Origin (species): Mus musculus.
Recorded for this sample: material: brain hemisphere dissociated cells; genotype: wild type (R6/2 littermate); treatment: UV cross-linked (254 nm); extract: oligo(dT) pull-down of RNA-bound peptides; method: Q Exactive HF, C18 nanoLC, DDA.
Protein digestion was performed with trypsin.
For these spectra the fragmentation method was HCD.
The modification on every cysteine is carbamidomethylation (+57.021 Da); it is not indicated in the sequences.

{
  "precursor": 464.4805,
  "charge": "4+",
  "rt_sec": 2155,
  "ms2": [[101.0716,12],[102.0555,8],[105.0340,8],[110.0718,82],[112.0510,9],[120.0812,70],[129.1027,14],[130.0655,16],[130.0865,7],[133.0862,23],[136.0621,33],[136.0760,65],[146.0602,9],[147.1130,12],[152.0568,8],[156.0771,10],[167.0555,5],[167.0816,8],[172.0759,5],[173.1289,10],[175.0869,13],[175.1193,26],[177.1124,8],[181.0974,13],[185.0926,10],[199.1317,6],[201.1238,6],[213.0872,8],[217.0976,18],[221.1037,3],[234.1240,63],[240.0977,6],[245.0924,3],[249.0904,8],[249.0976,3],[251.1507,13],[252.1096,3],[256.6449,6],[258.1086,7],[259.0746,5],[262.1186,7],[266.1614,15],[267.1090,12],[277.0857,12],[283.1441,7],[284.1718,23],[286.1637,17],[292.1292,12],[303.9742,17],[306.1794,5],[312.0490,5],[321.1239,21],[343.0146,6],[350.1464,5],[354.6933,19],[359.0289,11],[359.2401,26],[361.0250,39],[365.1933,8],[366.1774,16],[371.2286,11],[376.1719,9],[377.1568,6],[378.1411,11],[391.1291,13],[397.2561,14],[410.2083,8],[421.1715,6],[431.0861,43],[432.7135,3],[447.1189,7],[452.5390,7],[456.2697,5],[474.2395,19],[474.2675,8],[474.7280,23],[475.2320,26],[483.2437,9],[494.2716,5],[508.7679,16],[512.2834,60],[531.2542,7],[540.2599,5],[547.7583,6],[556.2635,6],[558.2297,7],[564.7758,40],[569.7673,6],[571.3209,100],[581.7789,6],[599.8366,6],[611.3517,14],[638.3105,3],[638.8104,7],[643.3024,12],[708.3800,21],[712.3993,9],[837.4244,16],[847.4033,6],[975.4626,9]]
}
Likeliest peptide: M(ox)ESSINHISQTVDIHK
Estimated confidence: probable, 90%
Elemental formula: C77H127N23O28S
Theoretical neutral mass: 1853.8942 Da
Matched intensity: 21%
Bond coverage: 7 of 15
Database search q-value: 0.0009
Stretches of unproven order: M1-E2, S3-Q10
Labelled peaks:
101.0716  immonium Q
102.0555  immonium E
110.0718  immonium H
129.1027  y1-18
130.0865  y1-17
147.1130  y1
199.1317  y3^2+
213.0872  b2-64
249.0904  a2
256.6449  y4^2+
259.0746  b2-18
266.1614  y2-18
277.0857  b2
284.1718  y2
306.1794  y5^2+
397.2561  y3
494.2716  y4-18
512.2834  y4
611.3517  y5
712.3993  y6